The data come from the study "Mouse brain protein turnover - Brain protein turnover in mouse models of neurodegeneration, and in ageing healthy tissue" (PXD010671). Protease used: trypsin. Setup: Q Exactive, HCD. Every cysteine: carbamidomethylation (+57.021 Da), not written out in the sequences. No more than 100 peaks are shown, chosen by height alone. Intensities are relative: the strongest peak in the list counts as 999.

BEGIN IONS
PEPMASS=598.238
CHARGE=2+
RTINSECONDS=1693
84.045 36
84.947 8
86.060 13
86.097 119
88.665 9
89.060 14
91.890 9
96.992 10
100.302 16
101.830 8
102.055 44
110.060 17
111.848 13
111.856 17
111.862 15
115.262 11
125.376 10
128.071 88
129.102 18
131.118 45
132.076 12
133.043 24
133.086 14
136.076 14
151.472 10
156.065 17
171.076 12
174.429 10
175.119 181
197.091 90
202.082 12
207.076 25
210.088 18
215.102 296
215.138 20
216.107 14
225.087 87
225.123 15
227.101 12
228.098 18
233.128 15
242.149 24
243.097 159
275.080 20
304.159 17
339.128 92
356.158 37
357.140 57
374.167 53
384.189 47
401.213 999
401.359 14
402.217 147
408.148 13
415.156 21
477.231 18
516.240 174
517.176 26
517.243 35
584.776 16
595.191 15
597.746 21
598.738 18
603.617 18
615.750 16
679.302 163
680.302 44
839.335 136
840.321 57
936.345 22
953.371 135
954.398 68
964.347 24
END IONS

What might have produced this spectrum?
[+26.0157]-ESNCYDPER (prob. 90%)

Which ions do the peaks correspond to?
E-H2O immonium (84.045) | E immonium (102.055) | a1+ (128.071) | C(cam) immonium (133.043) | Y immonium (136.076) | b1+ (156.065) | y1+ (175.119) | int. SN (202.082) | a2+ (215.102) | a2+ isotope (216.107) | b2-H2O+ (225.087) | int. PE (227.101) | b2+ (243.097) | int. NC (275.080) | y2+ (304.159) | b3-H2O+ (339.128) | b3+ (357.140) | y3-NH3+ (384.189) | y3+ (401.213) | y3+ isotope (402.217) | y4+ (516.240) | y4+ isotope (517.243) | y5+ (679.302) | y5+ isotope (680.302) | y6+ (839.335) | y7-NH3+ (936.345) | y7+ (953.371)